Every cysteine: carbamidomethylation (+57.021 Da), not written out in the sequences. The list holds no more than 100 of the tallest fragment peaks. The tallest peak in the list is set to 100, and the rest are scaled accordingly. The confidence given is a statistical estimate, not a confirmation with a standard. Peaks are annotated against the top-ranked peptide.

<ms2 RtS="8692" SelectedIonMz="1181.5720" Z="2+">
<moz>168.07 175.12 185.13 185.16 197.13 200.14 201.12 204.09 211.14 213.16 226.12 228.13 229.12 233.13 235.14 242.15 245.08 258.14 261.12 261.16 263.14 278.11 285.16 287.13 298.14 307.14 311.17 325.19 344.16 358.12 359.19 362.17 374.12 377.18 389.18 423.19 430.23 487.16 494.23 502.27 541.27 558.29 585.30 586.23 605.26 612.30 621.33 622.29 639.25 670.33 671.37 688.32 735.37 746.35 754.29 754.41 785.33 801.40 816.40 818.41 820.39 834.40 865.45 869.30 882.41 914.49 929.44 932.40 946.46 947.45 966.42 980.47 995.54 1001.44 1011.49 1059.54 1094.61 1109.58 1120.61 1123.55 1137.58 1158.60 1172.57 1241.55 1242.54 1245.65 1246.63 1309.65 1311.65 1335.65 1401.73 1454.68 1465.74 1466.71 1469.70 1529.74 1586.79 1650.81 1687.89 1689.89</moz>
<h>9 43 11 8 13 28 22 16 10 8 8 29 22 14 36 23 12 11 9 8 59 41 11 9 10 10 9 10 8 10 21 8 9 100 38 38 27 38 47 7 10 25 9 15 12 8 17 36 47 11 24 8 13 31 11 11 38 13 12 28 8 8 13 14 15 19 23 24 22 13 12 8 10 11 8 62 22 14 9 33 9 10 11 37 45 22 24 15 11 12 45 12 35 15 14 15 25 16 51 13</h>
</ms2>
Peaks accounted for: 423.19 [y3 +M[Oxidation]EK], 494.23 [y4 +A], 622.29 [y5 +Q], 735.37 [y6 +I], 882.41 [y7 +M[Oxidation]], 1123.55 [y9 +LQ], 1309.65 [y11 +SV], 1529.74 [y13 +GY], 263.14 [b2 +VY], 377.18 [b3 +N], 258.14 [y2-H2O], 359.19 [y3-CH4SO], 430.23 [y4-CH4SO], 558.29 [y5-CH4SO], 605.26 [y5-NH3], 671.37 [y6-CH4SO], 818.41 [y7-CH4SO], 946.46 [y8-CH4SO], 1245.65 [y11-CH4SO], 1454.68 [y12-H2O], 1465.74 [y13-CH4SO], 820.39 [y14-H2O++], 1650.81 [y15-CH4SO], 688.32 [b7-NH3], 816.40 [b8-NH3], 1335.65 [b13-NH3], 235.14 [a2], 1172.57 [precursor-H2O++], 285.16 [int. NLG], 287.13 [int. TGQ], 344.16 [int. GTGQ], 502.27 [int. LQM[Oxidation]I]
Potential peptides:
  VYNLGTGQGYSVLQM[Oxidation]IQAM[Oxidation]EK	0.99
Mods: oxidation on M15 and oxidation on M19
Formula: C102H164N26O34S2
Matched intensity: 37%
Cleavages seen: 10 of 20
Species: Schistosoma mansoni

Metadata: The sample under study is from Schistosoma mansoni. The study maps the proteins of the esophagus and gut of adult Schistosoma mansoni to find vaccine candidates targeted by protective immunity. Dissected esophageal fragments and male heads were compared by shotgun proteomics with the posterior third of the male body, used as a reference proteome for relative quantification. Sample details: material: male head; time: adult, 45 days after mouse infection; sex: male. The protein sample was treated with trypsin for digestion.